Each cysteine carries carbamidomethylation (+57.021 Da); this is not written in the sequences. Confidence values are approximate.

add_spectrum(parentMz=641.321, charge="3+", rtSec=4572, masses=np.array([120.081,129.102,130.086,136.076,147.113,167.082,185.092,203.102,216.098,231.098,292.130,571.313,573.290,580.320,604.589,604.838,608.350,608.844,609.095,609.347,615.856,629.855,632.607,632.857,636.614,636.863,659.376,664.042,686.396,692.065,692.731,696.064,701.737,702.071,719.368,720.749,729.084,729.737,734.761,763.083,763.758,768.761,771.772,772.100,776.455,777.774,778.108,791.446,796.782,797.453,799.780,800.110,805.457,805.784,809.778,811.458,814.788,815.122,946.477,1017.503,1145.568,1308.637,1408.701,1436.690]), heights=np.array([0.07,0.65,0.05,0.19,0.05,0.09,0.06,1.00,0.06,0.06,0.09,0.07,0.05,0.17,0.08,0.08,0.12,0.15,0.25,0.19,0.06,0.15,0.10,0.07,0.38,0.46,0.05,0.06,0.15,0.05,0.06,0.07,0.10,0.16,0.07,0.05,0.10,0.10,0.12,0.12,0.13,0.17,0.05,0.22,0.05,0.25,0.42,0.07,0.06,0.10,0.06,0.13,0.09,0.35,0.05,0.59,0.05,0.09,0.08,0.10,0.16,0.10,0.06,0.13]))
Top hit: TNEFNRLAAQYQPSVPS
Confidence: very likely
Other possibilities: none found
Elemental formula: C84H128N24O28
Monoisotopic mass: 1920.9330 Da
Explained intensity: 21%
Species: Trichoplusia ni
Ion assignments: imm(F) = 120.081 | imm(Y) = 136.076 | y2-H2O = 185.092 | y2 = 203.102 | b2 = 216.098 | b10²⁺ = 573.290 | b8 = 946.477 | b9 = 1017.503 | b10 = 1145.568 | b11 = 1308.637 | a12 = 1408.701 | b12 = 1436.690

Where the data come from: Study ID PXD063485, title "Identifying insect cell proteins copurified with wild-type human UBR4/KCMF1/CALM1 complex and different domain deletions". The sample was obtained from Trichoplusia ni. Sample details: strain: High Five cells; material: purified recombinant human UBR4/KCMF1/CALM1 complex with copurified insect proteins; extract: HisTrap affinity and size-exclusion purification. Protein cleavage by trypsin. Peptides were fragmented with HCD and the spectra were recorded on Orbitrap Exploris 480.